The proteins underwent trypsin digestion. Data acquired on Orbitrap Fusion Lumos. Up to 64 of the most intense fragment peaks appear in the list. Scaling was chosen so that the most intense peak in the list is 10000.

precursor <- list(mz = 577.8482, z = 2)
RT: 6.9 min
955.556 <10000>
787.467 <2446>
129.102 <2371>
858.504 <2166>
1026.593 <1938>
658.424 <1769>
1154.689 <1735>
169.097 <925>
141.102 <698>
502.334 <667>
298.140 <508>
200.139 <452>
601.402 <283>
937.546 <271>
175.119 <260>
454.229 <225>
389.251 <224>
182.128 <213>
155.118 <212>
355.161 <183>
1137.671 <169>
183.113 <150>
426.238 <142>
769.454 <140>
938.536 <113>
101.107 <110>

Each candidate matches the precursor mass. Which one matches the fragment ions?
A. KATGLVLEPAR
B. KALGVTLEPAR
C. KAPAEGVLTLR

Option C: KAPAEGVLTLR. The number of matched b and y ions is 4 for A, 4 for B and 10 for C.

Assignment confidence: near certain, 99%
Ion assignments: 955.556 -> y9 | 787.467 -> y7 | 858.504 -> y8 | 1026.593 -> y10 | 658.424 -> y6 | 1154.689 -> prec | 169.097 -> AP internal | 141.102 -> AP-28 internal | 502.334 -> y4 | 298.140 -> PAE internal | 200.139 -> b2 | 601.402 -> y5 | 937.546 -> y9-18 | 175.119 -> y1 | 454.229 -> PAEGV internal | 389.251 -> y3 | 182.128 -> b2-18 | 355.161 -> PAEG internal | 183.113 -> b2-17 | 769.454 -> y7-18 | 938.536 -> y9-17 | 101.107 -> a1